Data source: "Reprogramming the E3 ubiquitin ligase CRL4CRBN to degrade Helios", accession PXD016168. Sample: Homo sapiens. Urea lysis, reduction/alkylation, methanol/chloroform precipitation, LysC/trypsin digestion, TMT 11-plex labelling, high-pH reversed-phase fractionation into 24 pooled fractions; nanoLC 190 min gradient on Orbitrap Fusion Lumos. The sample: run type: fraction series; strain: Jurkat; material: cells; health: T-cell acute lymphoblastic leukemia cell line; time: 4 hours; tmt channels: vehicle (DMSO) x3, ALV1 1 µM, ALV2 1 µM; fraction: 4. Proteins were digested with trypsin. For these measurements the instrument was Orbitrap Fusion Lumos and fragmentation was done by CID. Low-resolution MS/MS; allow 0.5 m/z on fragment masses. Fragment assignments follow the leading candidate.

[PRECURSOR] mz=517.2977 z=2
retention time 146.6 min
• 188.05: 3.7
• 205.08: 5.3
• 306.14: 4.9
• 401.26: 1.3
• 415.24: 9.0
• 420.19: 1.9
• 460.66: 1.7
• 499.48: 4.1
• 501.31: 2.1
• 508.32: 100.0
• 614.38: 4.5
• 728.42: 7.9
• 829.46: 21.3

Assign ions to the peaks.
205.08	y1
306.14	y2
420.19	y3
501.31	b3
614.38	b4
728.42	b5
829.46	b6
188.05	y1-NH3
508.32	precursor-H2O++

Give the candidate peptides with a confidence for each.
[TMT6plex]-ASILNTW (99%)

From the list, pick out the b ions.
b3, b4, b5 and b6.